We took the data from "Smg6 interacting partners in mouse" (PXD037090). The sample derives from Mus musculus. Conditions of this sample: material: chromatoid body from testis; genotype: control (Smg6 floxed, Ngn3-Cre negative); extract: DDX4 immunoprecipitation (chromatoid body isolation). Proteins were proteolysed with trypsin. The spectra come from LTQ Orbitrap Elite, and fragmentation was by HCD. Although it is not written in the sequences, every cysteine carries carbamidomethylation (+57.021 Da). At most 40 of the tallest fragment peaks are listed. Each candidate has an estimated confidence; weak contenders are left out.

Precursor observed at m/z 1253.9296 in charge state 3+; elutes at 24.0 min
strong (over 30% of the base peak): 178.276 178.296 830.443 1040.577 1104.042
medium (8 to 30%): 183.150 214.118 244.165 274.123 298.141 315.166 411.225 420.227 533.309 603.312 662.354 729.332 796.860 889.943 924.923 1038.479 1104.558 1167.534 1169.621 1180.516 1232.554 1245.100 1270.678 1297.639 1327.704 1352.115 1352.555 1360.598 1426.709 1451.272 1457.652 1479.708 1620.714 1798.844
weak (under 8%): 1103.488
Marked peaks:
420.227 → y(3) +CLK
533.309 → y(4) +L
662.354 → y(5) +E
830.443 → y(7) +PA
1040.577 → y(9) +PL
1169.621 → y(10) +E
1426.709 → y(12) +EQ
1798.844 → y(15) +NEE
214.118 → b(2) +VN
315.166 → b(3) +T
1457.652 → b(12)
729.332 → b(12)^2
1620.714 → b(13) +Y
924.923 → b(15)^2 +ID
1038.479 → b(17)^2 +LN
1167.534 → b(19)^2 +EE
1360.598 → b(22)^2 +EQE
298.141 → b(3)-NH3
274.123 → int(LC)
411.225 → int(LPAE)
Possible identities:
1) VNTTEEENFKQHYIDLNEEEQEPLPAELCLK (90%)
Elemental formula: C163H251N41O59S
Calculated monoisotopic mass: 3758.7622 Da
Share of listed intensity explained: 58%
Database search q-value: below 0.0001
From protein: Probable helicase senataxin (Setx, A2AKX3)
Position in protein: 659-689
Protein's organism: Mus musculus
Precursor neutral mass: 3758.767 Da
Stretches of unproven order: V1-N2, T4-H12, I14-D15, E20-Q21, P23-L24, P25-A26, C29-K31